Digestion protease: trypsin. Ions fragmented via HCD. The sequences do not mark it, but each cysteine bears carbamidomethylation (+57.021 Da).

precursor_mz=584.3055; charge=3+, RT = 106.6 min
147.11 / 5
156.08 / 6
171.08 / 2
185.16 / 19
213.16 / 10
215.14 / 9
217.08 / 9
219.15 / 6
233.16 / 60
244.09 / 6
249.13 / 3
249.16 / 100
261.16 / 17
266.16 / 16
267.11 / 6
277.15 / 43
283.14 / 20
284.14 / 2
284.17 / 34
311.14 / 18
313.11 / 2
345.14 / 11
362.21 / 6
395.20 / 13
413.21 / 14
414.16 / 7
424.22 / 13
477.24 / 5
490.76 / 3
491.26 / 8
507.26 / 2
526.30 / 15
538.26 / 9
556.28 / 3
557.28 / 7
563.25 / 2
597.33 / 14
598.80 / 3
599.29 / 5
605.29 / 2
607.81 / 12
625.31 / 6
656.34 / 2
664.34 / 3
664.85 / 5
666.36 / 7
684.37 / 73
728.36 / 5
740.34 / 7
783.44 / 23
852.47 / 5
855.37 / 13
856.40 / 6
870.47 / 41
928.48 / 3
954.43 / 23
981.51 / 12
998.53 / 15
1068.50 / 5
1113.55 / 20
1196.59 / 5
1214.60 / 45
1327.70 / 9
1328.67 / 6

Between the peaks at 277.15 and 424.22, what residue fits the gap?
The residue mass of phenylalanine (F) is 147.07, which matches the gap of 147.07.

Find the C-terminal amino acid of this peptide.
Lysine (K)

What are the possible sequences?
IYFITDQSVSALEHK
Conf.: confident

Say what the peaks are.
m/z 147.11: y1+
m/z 215.14: internal IT
m/z 217.08: internal TD
m/z 233.16: internal FI-CO
m/z 244.09: internal DQ
m/z 249.16: a2+
m/z 261.16: internal FI
m/z 266.16: y2-H2O+
m/z 267.11: internal EH
m/z 277.15: b2+
m/z 283.14: internal YF-CO
m/z 284.17: y2+
m/z 311.14: internal YF
m/z 345.14: internal TDQ
m/z 362.21: internal FIT
m/z 395.20: y3-H2O+
m/z 413.21: y3+
m/z 424.22: b3+
m/z 477.24: internal FITD
m/z 490.76: y9-H2O++
m/z 491.26: y9-NH3++
m/z 526.30: y4+
m/z 557.28: y10++
m/z 597.33: y5+
m/z 598.80: y11-H2O++
m/z 599.29: y11-NH3++
m/z 607.81: y11++
m/z 664.34: y12++
m/z 666.36: y6-H2O+
m/z 684.37: y6+
m/z 783.44: y7+
m/z 852.47: y8-H2O+
m/z 870.47: y8+
m/z 981.51: y9-NH3+
m/z 998.53: y9+
m/z 1113.55: y10+
m/z 1196.59: y11-H2O+
m/z 1214.60: y11+
m/z 1327.70: y12+

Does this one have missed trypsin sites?
None present.

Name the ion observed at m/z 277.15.
Peak m/z 277.15 -> b2+: the first 2 residues (IY), charge 1+.